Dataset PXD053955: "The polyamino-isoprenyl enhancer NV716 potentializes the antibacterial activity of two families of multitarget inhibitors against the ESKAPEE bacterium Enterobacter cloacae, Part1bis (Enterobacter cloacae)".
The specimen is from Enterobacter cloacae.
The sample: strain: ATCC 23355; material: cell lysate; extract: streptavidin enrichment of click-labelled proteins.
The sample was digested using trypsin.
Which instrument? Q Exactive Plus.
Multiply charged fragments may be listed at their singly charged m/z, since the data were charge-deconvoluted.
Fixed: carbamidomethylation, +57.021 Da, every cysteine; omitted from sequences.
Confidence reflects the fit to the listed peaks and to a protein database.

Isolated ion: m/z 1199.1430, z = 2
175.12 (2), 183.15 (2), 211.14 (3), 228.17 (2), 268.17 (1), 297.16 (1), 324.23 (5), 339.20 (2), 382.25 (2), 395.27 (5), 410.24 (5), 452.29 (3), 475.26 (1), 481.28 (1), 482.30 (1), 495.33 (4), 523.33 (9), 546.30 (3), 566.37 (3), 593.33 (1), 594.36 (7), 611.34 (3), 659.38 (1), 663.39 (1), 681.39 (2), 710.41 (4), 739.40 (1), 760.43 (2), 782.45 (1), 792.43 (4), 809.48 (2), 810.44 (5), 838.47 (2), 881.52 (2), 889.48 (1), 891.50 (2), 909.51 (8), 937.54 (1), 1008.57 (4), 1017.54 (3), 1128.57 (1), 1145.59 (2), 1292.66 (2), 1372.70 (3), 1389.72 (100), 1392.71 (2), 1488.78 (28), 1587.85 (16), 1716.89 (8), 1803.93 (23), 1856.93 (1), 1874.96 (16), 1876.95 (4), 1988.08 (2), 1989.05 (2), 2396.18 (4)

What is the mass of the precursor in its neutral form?
That works out to 2396.271 Da: (m/z − 1.00728) × 2.

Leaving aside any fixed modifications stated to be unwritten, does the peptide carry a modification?
No.

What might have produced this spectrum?
AGAPLLASEVVPFQQETLAQTAR 0.99

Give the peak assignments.
175.12 (y1) | 183.15 (int PL-28) | 211.14 (int PL) | 297.16 (b4) | 324.23 (int PLL) | 339.20 (int GAPL) | 382.25 (a5) | 395.27 (int APLL) | 410.24 (b5) | 475.26 (y4) | 482.30 (int PLLAS) | 495.33 (a6) | 523.33 (b6) | 546.30 (y5) | 566.37 (a7) | 594.36 (b7) | 611.34 (int PLLASE) | 659.38 (y6) | 663.39 (b8-18) | 681.39 (b8) | 760.43 (y7) | 782.45 (a9) | 792.43 (b9-18) | 810.44 (b9) | 881.52 (a10) | 889.48 (y8) | 891.50 (b10-18) | 909.51 (b10) | 1008.57 (b11) | 1017.54 (y9) | 1128.57 (y10-17) | 1145.59 (y10) | 1292.66 (y11) | 1372.70 (y12-17) | 1389.72 (y12) | 1488.78 (y13) | 1587.85 (y14) | 1716.89 (y15) | 1803.93 (y16) | 1874.96 (y17)

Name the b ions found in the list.
b4, b5, b6, b7, b8, b9, b10 and b11.

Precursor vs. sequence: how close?
Since the calculated m/z is 1199.1423, the error works out to +0.6 ppm.